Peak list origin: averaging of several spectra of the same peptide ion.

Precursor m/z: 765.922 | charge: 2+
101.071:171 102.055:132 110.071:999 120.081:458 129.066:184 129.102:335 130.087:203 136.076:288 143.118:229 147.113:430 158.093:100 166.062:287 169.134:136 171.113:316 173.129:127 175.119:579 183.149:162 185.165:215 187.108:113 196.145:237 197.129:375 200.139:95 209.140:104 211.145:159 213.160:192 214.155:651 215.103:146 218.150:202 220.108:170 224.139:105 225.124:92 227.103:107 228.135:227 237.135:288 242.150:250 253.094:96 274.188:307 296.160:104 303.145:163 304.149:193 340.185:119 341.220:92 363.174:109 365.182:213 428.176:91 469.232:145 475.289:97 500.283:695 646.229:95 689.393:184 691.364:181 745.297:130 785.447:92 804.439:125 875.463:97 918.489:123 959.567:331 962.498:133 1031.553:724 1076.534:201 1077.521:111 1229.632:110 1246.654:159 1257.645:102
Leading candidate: QIASVLN(deam)ISEQTVK (fairly high)
Formula: C66H115N17O24
Protein: Nitrate/nitrite response regulator protein NarP (narP, P31802)
Taxon: Escherichia coli
Residues the ladder does not order: Q1-I2, A3-I8, S9-E10, Q11-V13
Marked peaks:
ion	m/z
a1	101.071
Imm-E	102.055
y1-H2O	129.102
y1-NH3	130.087
y1	147.113
a2	214.155
b2-H2O	224.139
b2-NH3	225.124
b2	242.150
b3-NH3	296.160
y4	475.289
y6	691.364

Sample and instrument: The material is from Escherichia coli. Tandem mass spectra were obtained by HCD.